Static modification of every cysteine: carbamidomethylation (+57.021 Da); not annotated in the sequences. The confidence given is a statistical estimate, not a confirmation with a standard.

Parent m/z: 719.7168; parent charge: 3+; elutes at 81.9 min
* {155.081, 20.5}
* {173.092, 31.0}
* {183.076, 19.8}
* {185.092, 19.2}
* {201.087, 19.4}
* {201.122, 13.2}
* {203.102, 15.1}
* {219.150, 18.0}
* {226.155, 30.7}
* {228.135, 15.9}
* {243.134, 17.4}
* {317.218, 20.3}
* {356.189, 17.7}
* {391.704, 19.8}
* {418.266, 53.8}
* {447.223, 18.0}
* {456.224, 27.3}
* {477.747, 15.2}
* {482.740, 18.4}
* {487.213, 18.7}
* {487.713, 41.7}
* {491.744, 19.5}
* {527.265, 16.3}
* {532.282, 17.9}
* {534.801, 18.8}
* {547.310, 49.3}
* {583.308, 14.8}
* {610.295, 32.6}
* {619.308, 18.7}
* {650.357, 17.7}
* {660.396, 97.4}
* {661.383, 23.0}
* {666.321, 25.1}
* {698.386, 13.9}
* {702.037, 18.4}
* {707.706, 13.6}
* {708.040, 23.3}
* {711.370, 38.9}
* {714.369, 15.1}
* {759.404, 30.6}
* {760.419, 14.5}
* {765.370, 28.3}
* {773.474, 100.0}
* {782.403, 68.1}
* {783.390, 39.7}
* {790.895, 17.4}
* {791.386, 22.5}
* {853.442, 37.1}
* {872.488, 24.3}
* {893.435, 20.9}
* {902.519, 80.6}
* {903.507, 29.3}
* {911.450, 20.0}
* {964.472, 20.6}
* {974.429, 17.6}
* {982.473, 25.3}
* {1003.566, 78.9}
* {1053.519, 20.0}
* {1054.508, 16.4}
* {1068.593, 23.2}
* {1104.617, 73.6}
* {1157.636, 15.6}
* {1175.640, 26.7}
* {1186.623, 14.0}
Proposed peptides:
  EAPKLEDQAATTEILETGIK [firm]
Formula: C93H157N23O35; Theoretical neutral mass: 2156.1212 Da; Precursor mass error: +3.4 ppm; Explained intensity: 62%; Protein match: ATP synthase subunit beta (atpD, A0A9E4T4J2); Position in protein: 111-130; Neutral mass: 2156.129 Da
Peaks accounted for:
173.092	a2
183.076	b2-H2O
185.092	internal TT-H2O
201.087	b2
201.122	y4-NH3 2+
203.102	internal TT
226.155	internal PK
243.134	internal LE
317.218	y3
418.266	y4
447.223	b8-H2O 2+
456.224	b8 2+
482.740	b9-H2O 2+
491.744	b9 2+
527.265	b10 2+
547.310	y5
583.308	internal PKLED
619.308	b12-H2O 2+
650.357	b6-H2O
660.396	y6
711.370	internal PKLEDQ
765.370	b7-H2O
773.474	y7
783.390	b7
893.435	b8-H2O
902.519	y8
911.450	b8
964.472	b9-H2O
982.473	b9
1003.566	y9
1053.519	b10
1104.617	y10
1157.636	y11-H2O
1175.640	y11

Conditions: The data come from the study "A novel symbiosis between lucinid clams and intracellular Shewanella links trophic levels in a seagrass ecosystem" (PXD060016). Metaproteomic study of gill tissue from the lucinid clam Loripes orbiculatus collected in intertidal seagrass meadows at two sites, characterising the sulfur-oxidizing symbiont and a novel intracellular Shewanella symbiont. Twenty specimens (10 per site) were analysed. Sample conditions: organism: Loripes orbiculatus with symbionts (Candidatus Thiodiazotropha taylori, Shewanella sp.); material: gill tissue; setting: intertidal seagrass sediment. Digestion: trypsin. For these measurements the instrument was Q Exactive HF and fragmentation was done by HCD.